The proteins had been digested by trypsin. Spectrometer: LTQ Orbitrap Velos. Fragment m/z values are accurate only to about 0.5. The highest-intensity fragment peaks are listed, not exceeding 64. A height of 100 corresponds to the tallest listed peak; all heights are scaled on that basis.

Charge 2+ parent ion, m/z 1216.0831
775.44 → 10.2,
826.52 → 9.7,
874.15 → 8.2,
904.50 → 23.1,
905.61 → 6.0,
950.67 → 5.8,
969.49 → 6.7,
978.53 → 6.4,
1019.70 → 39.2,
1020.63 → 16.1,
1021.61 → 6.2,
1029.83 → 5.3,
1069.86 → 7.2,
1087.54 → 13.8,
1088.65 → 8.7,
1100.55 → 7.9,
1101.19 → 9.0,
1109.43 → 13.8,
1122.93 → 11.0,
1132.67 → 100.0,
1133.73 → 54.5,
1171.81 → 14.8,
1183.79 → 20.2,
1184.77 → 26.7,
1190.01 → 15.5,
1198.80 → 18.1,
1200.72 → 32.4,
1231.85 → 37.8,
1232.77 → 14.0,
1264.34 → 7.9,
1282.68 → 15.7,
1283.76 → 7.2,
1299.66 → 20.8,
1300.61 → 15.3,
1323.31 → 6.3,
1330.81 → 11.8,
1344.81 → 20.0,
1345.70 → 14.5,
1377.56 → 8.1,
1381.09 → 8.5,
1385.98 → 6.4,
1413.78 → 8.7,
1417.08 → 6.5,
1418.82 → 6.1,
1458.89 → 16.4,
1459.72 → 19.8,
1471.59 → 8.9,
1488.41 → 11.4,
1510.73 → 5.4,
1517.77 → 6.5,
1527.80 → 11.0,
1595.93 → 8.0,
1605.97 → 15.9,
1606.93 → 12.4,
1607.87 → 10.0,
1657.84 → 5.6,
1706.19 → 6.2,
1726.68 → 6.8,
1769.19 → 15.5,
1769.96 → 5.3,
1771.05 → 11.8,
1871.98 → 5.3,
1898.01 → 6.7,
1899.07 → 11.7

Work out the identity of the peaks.
775.44 y(7) | 904.50 y(8) +E | 1019.70 y(9) +D | 1132.67 y(10) +L | 1231.85 y(11) +V | 1344.81 y(12) +L | 1458.89 y(13) +N | 1605.97 y(14) +M(ox) | 1769.19 y(15) +Y | 1898.01 y(16) +E | 1109.43 y(19)++ +GFD | 826.52 b(7) | 1087.54 b(9) +M(ox)N | 1200.72 b(10) +L | 1299.66 b(11) +V | 1527.80 b(13) +LD | 1282.68 b(11)-NH3 | 1510.73 b(13)-NH3 | 905.61 y(8) iso1 | 1020.63 y(9) iso1 | 1088.65 b(9) iso1 | 1133.73 y(10) iso1 | 1232.77 y(11) iso1 | 1283.76 b(11)-NH3 iso1 | 1300.61 b(11) iso1 | 1345.70 y(12) iso1 | 1606.93 y(14) iso1

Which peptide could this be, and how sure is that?
  ITGFDEYM(ox)NLVLDEAEEVSIK (confidence 99%)